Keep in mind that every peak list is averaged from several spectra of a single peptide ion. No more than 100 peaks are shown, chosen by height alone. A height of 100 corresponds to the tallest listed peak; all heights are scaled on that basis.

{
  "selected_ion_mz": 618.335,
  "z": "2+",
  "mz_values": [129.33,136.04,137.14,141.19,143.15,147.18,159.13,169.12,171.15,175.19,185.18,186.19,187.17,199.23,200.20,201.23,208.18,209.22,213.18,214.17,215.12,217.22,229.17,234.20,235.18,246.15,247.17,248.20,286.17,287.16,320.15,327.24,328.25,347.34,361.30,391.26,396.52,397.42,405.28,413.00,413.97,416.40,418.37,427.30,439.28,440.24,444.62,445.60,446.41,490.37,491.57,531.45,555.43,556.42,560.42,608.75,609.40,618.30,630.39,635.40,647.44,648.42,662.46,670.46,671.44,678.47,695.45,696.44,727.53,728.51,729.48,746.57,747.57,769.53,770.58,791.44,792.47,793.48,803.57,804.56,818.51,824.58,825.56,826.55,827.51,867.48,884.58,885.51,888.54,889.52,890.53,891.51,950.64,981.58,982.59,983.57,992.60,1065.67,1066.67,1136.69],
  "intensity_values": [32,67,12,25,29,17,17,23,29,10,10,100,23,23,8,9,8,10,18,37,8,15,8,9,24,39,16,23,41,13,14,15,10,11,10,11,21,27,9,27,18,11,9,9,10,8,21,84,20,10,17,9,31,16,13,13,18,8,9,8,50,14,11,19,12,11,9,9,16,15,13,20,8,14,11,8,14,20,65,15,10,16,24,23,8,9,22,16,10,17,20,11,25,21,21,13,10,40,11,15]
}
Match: VADFGVSAQLTK
How sure: high
Modified residues: none
Elemental formula: C55H90N14O18
Monoisotopic mass: 1234.6558 Da
Explained intensity: 24%
Stretches of unproven order: A8-Q9
Labelled peaks: {"803.57": "y8", "647.44": "y6", "286.17": "b3", "1065.67": "y10", "171.15": "b2", "143.15": "a2", "950.64": "y9", "248.20": "y2", "746.57": "y7", "609.40": "precursor-H2O(2+)", "147.18": "y1", "804.56": "y8 isotope", "1136.69": "y11", "648.42": "y6 isotope", "560.42": "y5", "1066.67": "y10 isotope", "490.37": "b5", "361.30": "y3", "405.28": "a4", "630.39": "y6-NH3"}

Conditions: Sample: Zea mays. Fragmentation mode: HCD. Fragment masses are of low resolution, good to about 0.5 m/z.